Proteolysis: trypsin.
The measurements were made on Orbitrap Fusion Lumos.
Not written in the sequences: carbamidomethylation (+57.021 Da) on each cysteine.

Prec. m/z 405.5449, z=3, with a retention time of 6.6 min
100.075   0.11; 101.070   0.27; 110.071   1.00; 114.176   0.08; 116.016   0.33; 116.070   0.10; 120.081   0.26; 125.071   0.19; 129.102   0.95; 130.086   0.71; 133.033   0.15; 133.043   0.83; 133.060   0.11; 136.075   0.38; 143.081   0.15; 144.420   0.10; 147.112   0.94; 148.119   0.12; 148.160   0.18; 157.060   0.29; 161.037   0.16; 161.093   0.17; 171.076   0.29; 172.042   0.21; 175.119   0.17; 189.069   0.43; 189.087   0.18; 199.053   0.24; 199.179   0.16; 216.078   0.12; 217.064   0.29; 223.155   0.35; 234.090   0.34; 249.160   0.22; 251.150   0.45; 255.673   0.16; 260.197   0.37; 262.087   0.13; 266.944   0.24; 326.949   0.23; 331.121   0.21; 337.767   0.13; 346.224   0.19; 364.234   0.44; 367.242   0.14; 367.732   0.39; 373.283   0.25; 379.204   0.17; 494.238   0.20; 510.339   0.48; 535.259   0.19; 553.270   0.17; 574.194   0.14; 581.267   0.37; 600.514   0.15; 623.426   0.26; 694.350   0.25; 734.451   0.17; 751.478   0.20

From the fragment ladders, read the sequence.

The 3+ precursor at m/z 405.5449 corresponds to a neutral mass of 1213.613 Da.

y ions read from the C-terminal end; the starting point is water plus a proton (19.018):
y1 147.112: +128.094 = K
y2 260.197: +113.085 = L/I
y3 373.283: +113.086 = L/I
y4 510.339: +137.056 = H
y5 623.426: +113.087 = L/I
y6 751.478: +128.052 = Q
The gap from the last y ion to the whole peptide (MH+) is 463.14, which corresponds to an unresolved gap

Combined: [463.14]QLHLLK. These steps give only the mass of each gap. L stands for leucine or isoleucine, which have the same mass.

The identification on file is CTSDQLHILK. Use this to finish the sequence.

C[+57.0215]TSD weighs 463.137, for the gap of 463.14.
Total: 1213.613 Da calculated, 1213.613 Da from the precursor.

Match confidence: 0.99
Explained peaks: y1 147.112, y2 260.197, y3 373.283, y4 510.339, y4(2+) 255.673, y5 623.426, y6 751.478, b2 262.087, y1-H2O 129.102, y1-NH3 130.086, y6-NH3 734.451, y6-NH3(2+) 367.732, b5-H2O 574.194, a1 133.043, a2 234.090, int. LHI 364.234, int. DQLH 494.238, immonium Q 101.070, immonium H 110.071